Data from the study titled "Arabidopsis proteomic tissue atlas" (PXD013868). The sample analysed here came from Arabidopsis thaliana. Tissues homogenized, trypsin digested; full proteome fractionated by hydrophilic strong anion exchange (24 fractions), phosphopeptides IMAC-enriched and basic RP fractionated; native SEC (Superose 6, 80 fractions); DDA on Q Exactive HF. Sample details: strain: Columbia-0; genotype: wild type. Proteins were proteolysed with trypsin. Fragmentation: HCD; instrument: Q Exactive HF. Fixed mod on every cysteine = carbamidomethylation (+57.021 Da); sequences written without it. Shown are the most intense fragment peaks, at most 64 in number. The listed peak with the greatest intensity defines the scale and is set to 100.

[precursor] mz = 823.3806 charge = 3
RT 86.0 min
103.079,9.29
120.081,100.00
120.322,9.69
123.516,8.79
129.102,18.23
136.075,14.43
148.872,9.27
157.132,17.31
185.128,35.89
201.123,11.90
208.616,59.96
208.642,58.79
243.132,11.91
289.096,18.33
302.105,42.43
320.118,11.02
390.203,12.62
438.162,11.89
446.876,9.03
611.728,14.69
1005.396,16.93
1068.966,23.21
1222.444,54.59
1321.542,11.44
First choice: LAFPNNTYLLVGCCN[Deamidated]DETTHK - 55%; else another sequence or form - 45%
Neutral mass: 2467.120 Da
Fragment matches: Imm-F at 120.081; y_1-H2O at 129.102; Imm-Y at 136.075; a_2 at 157.132; b_2 at 185.128; y_10^2 at 611.728; y_8 at 1005.396; y_18^2 at 1068.966; y_10 at 1222.444